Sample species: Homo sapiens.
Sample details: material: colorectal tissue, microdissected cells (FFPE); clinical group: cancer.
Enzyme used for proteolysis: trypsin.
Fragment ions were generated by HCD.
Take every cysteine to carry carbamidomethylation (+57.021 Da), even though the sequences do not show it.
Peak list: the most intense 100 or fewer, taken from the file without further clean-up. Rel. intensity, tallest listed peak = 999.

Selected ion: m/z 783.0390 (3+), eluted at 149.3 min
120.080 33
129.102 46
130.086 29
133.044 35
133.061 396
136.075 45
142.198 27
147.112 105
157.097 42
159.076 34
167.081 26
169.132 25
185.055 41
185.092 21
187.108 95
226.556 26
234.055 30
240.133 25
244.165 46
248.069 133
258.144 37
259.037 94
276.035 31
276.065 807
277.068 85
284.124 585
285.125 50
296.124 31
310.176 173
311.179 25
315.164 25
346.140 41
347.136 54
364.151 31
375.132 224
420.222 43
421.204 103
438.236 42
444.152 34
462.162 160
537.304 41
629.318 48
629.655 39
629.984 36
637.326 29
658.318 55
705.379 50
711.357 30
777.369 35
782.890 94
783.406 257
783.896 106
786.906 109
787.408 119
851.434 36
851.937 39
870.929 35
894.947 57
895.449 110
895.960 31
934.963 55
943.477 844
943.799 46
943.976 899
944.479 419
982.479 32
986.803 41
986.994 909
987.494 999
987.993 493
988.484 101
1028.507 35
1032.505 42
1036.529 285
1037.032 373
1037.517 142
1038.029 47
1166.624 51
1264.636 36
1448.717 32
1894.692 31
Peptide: DCVSPSEYTAACSRLLVQYK [firm]
Monoisotopic mass: 2346.0984 Da; Explained intensity: 74%; Backbone bonds with an ion: 12 of 19; From protein: Vacuolar protein sorting-associated protein 28 homolog (VPS28, Q9UK41); Organism: Homo sapiens; Measured neutral mass: 2346.095 Da
Marked peaks:
- y1, 147.11
- y2, 310.18
- y3, 438.24
- y4, 537.30
- y9, 1166.62
- y12++, 705.38
- y13++, 786.91
- y14++, 851.43
- y15++, 894.95
- y16++, 943.48
- y17++, 986.99
- y18++, 1036.53
- b2, 276.07
- b3, 375.13
- b4, 462.16
- y1-H2O, 129.10
- y1-NH3, 130.09
- y3-H2O, 420.22
- y3-NH3, 421.20
- y16-NH3++, 934.96
- b4-H2O, 444.15
- a2, 248.07
- a3, 347.14
- parent-NH3+++, 777.37
- int. SP-CO, 157.10
- int. SP-H2O, 167.08
- int. SP, 185.09
- int. VS, 187.11
- immonium C(cam), 133.04
- immonium Y, 136.08
- b2 iso1, 277.07
- y2 iso1, 311.18
- y13++ iso1, 787.41
- y14++ iso1, 851.94
- y15++ iso1, 895.45
- y16++ iso1, 943.98
- y16++ iso2, 944.48
- y17++ iso1, 987.49
- y17++ iso2, 987.99
- y18++ iso1, 1037.03